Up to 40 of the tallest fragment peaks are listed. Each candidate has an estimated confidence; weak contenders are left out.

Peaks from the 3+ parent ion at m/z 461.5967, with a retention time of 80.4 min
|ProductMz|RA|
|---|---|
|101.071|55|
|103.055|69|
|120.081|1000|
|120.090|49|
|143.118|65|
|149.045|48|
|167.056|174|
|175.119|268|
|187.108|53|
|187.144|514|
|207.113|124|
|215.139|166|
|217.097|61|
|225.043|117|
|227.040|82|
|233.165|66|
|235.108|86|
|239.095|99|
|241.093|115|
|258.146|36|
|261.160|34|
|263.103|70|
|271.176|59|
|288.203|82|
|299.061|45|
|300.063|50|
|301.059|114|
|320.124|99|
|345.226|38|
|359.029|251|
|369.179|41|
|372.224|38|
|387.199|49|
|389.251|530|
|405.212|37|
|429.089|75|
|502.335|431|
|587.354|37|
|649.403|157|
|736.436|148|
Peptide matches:
1) TLFDGLSFITIR | 99%
Precursor error: +5.6 ppm
Bonds covered: 7 of 11
Neutral mass: 1381.768 Da
Peak annotations:
175.119 → y1
288.203 → y2
389.251 → y3
502.335 → y4
649.403 → y5
736.436 → y6
215.139 → b2
271.176 → y2-NH3
372.224 → y3-NH3
187.144 → a2
207.113 → int(SF-CO)
217.097 → int(SF-H2O)
233.165 → int(LF-CO)
235.108 → int(SF)
258.146 → int(GLS)
261.160 → int(LF)
263.103 → int(FD)
320.124 → int(FDG)
405.212 → int(GLSF)
120.081 → immonium F

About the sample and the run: The sample was digested using trypsin. Fragmented using HCD.